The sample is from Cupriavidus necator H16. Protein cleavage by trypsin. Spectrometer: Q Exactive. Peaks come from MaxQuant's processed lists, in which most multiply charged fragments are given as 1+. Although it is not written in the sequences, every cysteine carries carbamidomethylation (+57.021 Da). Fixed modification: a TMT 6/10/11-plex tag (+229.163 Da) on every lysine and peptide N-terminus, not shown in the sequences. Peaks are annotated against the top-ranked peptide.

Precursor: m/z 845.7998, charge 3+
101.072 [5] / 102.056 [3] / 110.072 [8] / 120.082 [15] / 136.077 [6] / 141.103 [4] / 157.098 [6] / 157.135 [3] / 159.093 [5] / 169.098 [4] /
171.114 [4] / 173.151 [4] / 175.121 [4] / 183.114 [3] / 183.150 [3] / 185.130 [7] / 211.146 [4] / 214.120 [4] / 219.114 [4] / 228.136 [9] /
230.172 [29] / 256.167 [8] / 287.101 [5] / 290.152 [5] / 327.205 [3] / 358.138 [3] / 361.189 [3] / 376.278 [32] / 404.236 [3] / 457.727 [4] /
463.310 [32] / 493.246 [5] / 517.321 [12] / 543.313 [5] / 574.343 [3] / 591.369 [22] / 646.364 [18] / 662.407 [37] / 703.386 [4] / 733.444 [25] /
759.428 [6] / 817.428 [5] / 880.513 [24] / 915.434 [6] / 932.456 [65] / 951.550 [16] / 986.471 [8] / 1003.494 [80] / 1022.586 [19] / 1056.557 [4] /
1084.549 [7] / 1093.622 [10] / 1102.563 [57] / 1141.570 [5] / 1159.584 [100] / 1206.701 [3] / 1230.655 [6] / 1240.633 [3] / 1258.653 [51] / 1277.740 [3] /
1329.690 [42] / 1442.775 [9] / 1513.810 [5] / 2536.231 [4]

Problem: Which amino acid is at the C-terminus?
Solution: It is lysine (K).

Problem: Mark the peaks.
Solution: 101.072 Imm-Q | 102.056 Imm-E | 120.082 Imm-F | 157.098 int(VG) | 157.135 int(AL-CO) | 171.114 int(AV) | 185.130 int(AL) | 214.120 int(AAA) | 219.114 int(AF) | 228.136 int(AVG) | 230.172 whole tag | 256.167 int(VGV) | 287.101 int(GND) | 290.152 int(AAF) | 327.205 int(AVGV) | 358.138 int(GNDA) | 361.189 int(AAAF) | 376.278 y1 | 404.236 b2 | 463.310 y2 | 517.321 b3 | 574.343 y3-NH3 | 591.369 y3 | 646.364 b4 | 662.407 y4 | 703.386 b5 | 733.444 y5 | 817.428 b6 | 880.513 y6 | 915.434 b7-NH3 | 932.456 b7 | 951.550 y7 | 986.471 b8-NH3 | 1003.494 b8 | 1022.586 y8 | 1084.549 b9-H2O | 1093.622 y9 | 1102.563 b9 | 1141.570 b10-H2O | 1159.584 b10 | 1206.701 y10 | 1230.655 a11 | 1240.633 b11-H2O | 1258.653 b11 | 1277.740 y11 | 1329.690 b12 | 1442.775 b13 | 1513.810 b14

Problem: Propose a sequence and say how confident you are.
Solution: SSLEGNDAVGVALAAAFAAQSK [99%]

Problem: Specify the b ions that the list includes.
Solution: b2, b3, b4, b5, b6, b7, b8, b9, b10, b11, b12, b13 and b14.